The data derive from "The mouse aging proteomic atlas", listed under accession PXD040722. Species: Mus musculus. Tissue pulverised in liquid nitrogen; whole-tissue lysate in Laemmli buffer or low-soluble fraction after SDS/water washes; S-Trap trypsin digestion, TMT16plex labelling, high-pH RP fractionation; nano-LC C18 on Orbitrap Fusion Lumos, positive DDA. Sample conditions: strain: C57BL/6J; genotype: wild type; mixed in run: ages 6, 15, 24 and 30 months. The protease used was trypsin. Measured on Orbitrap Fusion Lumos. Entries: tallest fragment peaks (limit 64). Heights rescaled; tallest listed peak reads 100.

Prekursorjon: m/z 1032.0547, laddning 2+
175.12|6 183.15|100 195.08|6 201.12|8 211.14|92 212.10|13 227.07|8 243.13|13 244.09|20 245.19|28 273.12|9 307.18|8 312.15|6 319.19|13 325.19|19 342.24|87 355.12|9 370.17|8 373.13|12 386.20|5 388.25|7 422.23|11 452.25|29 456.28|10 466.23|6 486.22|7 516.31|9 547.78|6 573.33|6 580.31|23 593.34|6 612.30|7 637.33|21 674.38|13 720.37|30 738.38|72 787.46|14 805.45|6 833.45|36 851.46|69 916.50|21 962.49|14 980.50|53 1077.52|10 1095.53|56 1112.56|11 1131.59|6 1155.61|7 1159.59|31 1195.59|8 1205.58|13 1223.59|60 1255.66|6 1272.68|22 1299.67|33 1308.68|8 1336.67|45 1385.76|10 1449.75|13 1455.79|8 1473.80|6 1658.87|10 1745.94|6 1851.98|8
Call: [TMTpro]-M[Oxidation]QGTLEDQIISANPLL (99%)
Elemental formula: C83[13C]7H152N20[15N]2O30S | Theoretical neutral mass: 2062.0941 Da | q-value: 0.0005 | Measured neutral mass: 2062.095 Da | Residues the ladder does not order: S11-A12
Ion assignments:
175.12|6[unassigned] 183.15|100[internal PL-CO] 195.08|6[unassigned] 201.12|8[internal IS] 211.14|92[internal PL] 212.10|13[internal NP] 227.07|8[unassigned] 243.13|13[internal LE] 244.09|20[internal DQ] 245.19|28[y2] 273.12|9[internal SAN] 307.18|8[unassigned] 312.15|6[unassigned] 319.19|13[unassigned] 325.19|19[internal NPL] 342.24|87[y3] 355.12|9[internal EDQ-H2O] 370.17|8[internal SANP] 373.13|12[internal EDQ] 386.20|5[internal ISAN] 388.25|7[unassigned] 422.23|11[unassigned] 452.25|29[b1] 456.28|10[y4] 466.23|6[unassigned] 486.22|7[internal LEDQ] 516.31|9[b2-CH4SO] 547.78|6[unassigned] 573.33|6[b3-CH4SO] 580.31|23[b2] 593.34|6[unassigned] 612.30|7[unassigned] 637.33|21[b3] 674.38|13[b4-CH4SO] 720.37|30[b4-H2O] 738.38|72[b4] 787.46|14[b5-CH4SO] 805.45|6[unassigned] 833.45|36[b5-H2O] 851.46|69[b5] 916.50|21[b6-CH4SO] 962.49|14[b6-H2O] 980.50|53[b6] 1077.52|10[b7-H2O] 1095.53|56[b7] 1112.56|11[unassigned] 1131.59|6[unassigned] 1155.61|7[unassigned] 1159.59|31[b8-CH4SO] 1195.59|8[unassigned] 1205.58|13[b8-H2O] 1223.59|60[b8] 1255.66|6[unassigned] 1272.68|22[b9-CH4SO] 1299.67|33[unassigned] 1308.68|8[a9] 1336.67|45[b9] 1385.76|10[b10-CH4SO] 1449.75|13[b10] 1455.79|8[unassigned] 1473.80|6[unassigned] 1658.87|10[unassigned] 1745.94|6[unassigned] 1851.98|8[unassigned]